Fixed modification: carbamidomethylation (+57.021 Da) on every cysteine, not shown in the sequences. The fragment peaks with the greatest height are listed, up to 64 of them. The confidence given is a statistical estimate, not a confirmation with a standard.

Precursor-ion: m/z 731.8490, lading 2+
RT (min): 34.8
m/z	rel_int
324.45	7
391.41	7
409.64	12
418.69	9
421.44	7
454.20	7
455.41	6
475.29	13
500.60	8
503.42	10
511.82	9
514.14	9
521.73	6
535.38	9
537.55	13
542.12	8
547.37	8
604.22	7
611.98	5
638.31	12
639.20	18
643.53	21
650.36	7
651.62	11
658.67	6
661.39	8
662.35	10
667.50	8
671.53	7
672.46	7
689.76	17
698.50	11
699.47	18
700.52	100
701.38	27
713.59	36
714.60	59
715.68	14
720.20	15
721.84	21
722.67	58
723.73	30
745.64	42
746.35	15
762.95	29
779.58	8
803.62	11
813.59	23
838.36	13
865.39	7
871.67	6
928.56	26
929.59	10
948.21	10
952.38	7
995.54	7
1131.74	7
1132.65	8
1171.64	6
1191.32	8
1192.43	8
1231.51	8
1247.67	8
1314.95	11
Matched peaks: y4 (475.29); y6 +PA (643.53); y7 +G (700.52); y8 +I (813.59); y9 +D (928.56); y11 +GF (1132.65); y12 +D (1247.67); b5 (535.38); b6 +D (650.36); b7-NH3 (746.35); b12-H2O (1171.64); p-H2O++ (722.67); y7 iso1 (701.38); y9 iso1 (929.59)
Best hit: NTDGFDIGPASNVR
Est. probability: 0.99
PTMs: none; Molecular formula: C61H95N19O23; Monoisotopic mass: 1461.6848 Da; Explained intensity: 35%; Measured neutral mass: 1461.683 Da; Residues whose order the peaks leave open: N1-T2, G4-F5, P9-A10, S11-R14

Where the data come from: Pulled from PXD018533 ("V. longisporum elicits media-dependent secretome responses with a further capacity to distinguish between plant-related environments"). The sample originates from Verticillium longisporum. The study compares the secreted proteins (exoproteome) of the vascular plant pathogen Verticillium longisporum grown in different media, including non-plant media, pectin-rich simulated xylem medium and xylem sap extracted from Brassica napus. Pre-grown mycelium was shifted into each medium for four days, and supernatant proteins were analysed by gel-based label-free LC-MS/MS. Sample conditions: strain: Vl43; material: culture supernatant (exoproteome); medium: simulated xylem medium; time: 4 days in test medium after 4 days pre-culture. Digestion protease: trypsin. Instrument and fragmentation method: LTQ Orbitrap Velos, CID. Expect fragment mass errors of up to 0.5 m/z.